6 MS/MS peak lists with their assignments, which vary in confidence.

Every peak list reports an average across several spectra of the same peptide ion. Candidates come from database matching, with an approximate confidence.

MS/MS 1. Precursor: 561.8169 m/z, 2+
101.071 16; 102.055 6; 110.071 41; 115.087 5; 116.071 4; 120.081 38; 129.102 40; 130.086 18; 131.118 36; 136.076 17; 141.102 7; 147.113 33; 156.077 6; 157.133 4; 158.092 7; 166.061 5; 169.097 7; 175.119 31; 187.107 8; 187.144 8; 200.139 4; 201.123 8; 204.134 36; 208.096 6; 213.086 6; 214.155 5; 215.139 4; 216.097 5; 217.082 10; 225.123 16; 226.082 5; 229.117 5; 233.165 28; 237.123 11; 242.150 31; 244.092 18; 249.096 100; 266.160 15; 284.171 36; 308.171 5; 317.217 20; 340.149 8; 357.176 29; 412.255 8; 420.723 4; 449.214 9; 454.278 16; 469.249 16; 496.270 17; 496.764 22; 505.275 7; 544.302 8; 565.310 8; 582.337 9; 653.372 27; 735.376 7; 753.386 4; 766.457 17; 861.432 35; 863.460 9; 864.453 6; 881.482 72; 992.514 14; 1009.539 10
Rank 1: IQDLAQGIHK
Posterior probability: 99%
Backbone bonds with an ion: 8 of 9
Taxon: Escherichia coli
Matched peaks: 101.071 Imm-Q | 110.071 Imm-H | 129.102 y1-H2O | 130.086 y1-NH3 | 147.113 y1 | 201.123 int(DL-CO) | 214.155 a2 | 216.097 int(QD-CO) | 225.123 b2-NH3 | 229.117 int(DL) | 242.150 b2 | 244.092 int(QD) | 266.160 y2-H2O | 284.171 y2 | 308.171 int(GIH) | 340.149 b3-NH3 | 357.176 b3 | 454.278 y4 | 496.270 y9-H2O++ | 496.764 y9-NH3++ | 505.275 y9++ | 565.310 y5-NH3 | 582.337 y5 | 653.372 y6 | 766.457 y7 | 864.453 y8-NH3 | 881.482 y8 | 992.514 y9-NH3 | 1009.539 y9

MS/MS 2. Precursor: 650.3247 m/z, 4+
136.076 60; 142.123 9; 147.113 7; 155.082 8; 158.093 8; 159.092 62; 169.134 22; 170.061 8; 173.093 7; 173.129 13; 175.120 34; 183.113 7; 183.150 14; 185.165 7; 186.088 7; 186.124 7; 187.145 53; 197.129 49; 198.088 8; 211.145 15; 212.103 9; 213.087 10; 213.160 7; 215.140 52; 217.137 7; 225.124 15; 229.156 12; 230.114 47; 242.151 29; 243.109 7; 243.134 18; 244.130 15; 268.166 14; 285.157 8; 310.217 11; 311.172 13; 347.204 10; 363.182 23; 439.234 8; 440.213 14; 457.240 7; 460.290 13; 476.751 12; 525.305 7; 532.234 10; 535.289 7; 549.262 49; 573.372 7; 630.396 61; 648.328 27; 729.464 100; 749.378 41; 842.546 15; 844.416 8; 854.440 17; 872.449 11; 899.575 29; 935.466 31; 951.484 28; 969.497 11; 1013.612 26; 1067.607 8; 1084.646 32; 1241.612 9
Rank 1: IQSSVTTRPDISQSYWTVWGMR
Posterior probability: 90%
Backbone bonds with an ion: 7 of 21
Taxon: Escherichia coli
Matched peaks: 136.076 Imm-Y | 158.093 y1-NH3 | 159.092 Imm-W | 175.120 y1 | 225.124 b2-NH3 | 242.151 b2 | 311.172 b3-H2O | 363.182 y3 | 532.234 y4-NH3 | 549.262 y4 | 648.328 y5 | 749.378 y6 | 935.466 y7

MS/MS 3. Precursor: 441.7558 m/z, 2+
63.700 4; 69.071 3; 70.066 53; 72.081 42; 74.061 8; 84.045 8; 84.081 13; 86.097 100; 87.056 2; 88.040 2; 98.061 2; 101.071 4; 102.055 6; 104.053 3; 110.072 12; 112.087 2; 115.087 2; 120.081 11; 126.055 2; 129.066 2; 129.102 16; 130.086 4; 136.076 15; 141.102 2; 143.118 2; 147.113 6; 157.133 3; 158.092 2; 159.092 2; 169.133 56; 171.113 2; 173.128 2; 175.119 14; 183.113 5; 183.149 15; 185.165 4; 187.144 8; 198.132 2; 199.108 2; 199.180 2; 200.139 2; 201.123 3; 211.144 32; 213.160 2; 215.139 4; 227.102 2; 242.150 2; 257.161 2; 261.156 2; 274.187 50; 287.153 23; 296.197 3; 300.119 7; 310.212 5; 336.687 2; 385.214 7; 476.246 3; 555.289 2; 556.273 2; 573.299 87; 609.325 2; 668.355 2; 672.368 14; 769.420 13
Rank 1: IPVPSDVR
Posterior probability: 99%
Backbone bonds with an ion: 6 of 7
Taxon: Escherichia coli
Matched peaks: 70.066 Imm-P | 72.081 Imm-V | 86.097 Imm-L/I | 88.040 Imm-D | 112.087 Imm-R-NH3 | 158.092 y1-NH3 | 175.119 y1 | 183.149 a2 | 211.144 b2 | 257.161 y2-NH3 | 274.187 y2 | 287.153 y5++ | 300.119 int(PSD) | 310.212 b3 | 336.687 y6++ | 385.214 y7++ | 476.246 y4 | 555.289 y5-H2O | 556.273 y5-NH3 | 573.299 y5 | 609.325 b6 | 672.368 y6 | 769.420 y7

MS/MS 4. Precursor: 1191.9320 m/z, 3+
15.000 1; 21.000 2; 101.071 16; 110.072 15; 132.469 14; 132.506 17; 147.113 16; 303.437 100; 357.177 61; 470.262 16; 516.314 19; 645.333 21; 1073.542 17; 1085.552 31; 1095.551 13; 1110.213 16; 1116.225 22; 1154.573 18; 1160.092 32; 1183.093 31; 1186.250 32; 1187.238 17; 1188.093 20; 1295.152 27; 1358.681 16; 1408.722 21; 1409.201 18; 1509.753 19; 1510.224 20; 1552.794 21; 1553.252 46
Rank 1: IDQLSSDVQTLNAKVDQLSNDVNAMRSDVQAAK
Posterior probability: 60%
Matched peaks: 101.071 Imm-Q | 147.113 y1 | 357.177 b3 | 470.262 b4 | 516.314 y5 | 645.333 y12++ | 1085.552 b20++ | 1186.250 precursor-NH3+++ | 1358.681 y25++ | 1552.794 y29++

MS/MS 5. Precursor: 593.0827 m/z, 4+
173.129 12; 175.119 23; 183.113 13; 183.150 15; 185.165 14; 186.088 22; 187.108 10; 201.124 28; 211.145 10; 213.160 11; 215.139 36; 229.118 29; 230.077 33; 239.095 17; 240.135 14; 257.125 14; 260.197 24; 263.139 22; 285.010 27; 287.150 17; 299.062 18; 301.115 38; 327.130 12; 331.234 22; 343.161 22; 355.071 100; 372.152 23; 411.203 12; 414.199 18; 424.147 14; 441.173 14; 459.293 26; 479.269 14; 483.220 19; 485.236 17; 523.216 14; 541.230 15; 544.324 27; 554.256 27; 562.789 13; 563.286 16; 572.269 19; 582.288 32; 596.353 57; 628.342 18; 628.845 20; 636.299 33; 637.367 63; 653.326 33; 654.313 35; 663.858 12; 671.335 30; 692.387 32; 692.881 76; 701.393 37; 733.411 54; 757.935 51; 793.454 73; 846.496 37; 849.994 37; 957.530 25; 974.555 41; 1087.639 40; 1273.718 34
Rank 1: IDNAASVIALQWLQLHHQALK
Posterior probability: 99%
Backbone bonds with an ion: 18 of 20
Taxon: Escherichia coli
Matched peaks: 185.165 int(VI-CO) | 186.088 int(NA) | 187.108 int(SV) | 201.124 a2 | 213.160 int(VI) | 229.118 b2 | 230.077 int(DN) | 257.125 int(NAA) | 260.197 y2 | 301.115 int(DNA) | 331.234 y3 | 343.161 b3 | 372.152 int(DNAA) | 414.199 b4 | 459.293 y4 | 479.269 y8-NH3++ | 485.236 b5 | 544.324 y9++ | 554.256 b6-H2O | 572.269 b6 | 596.353 y5 | 628.845 y10-NH3++ | 637.367 y10++ | 653.326 b7-H2O | 654.313 b7-NH3 | 671.335 b7 | 692.881 y11-NH3++ | 701.393 y11++ | 733.411 y6 | 757.935 y12++ | 793.454 y13++ | 846.496 y7 | 849.994 y14++ | 957.530 y8-NH3 | 974.555 y8 | 1087.639 y9 | 1273.718 y10

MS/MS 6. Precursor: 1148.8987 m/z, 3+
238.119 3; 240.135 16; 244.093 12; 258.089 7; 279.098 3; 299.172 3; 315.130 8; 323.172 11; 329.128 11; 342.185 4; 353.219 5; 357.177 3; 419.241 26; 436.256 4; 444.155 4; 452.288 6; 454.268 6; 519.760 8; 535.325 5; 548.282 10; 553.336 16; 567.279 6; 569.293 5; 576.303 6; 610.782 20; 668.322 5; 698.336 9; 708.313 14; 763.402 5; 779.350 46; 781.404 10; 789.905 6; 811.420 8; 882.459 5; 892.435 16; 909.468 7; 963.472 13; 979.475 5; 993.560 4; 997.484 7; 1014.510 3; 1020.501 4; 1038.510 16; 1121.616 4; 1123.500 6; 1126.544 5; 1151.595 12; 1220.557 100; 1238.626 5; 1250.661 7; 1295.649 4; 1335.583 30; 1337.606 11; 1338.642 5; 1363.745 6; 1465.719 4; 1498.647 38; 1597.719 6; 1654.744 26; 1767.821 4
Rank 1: IVPAATPETLQEIADQLGVYDPC[+57.0215]AIAC[+57.0215]EPFR
Posterior probability: 99%
Backbone bonds with an ion: 19 of 30
Taxon: Escherichia coli
Matched peaks: 240.135 int(PAA) | 244.093 int(DQ) | 258.089 int(PC[+57.0215]) | 279.098 int(YD) | 299.172 int(QLG) | 315.130 int(ADQ) | 329.128 int(PC[+57.0215]A) | 357.177 int(DQL) | 419.241 y3 | 444.155 int(DPC[+57.0215]A) | 452.288 b5 | 535.325 b6-H2O | 548.282 y4 | 553.336 b6 | 567.279 int(PAATPE) | 569.293 int(PETLQ) | 610.782 y10++ | 698.336 int(PETLQE) | 708.313 y5 | 779.350 y6 | 892.435 y7 | 963.472 y8 | 993.560 b10 | 1121.616 b11 | 1123.500 y9 | 1220.557 y10 | 1250.661 b12 | 1335.583 y11 | 1363.745 b13 | 1498.647 y12 | 1597.719 y13 | 1654.744 y14 | 1767.821 y15

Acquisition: Sample source (organism): Escherichia coli. Dissociation method: HCD.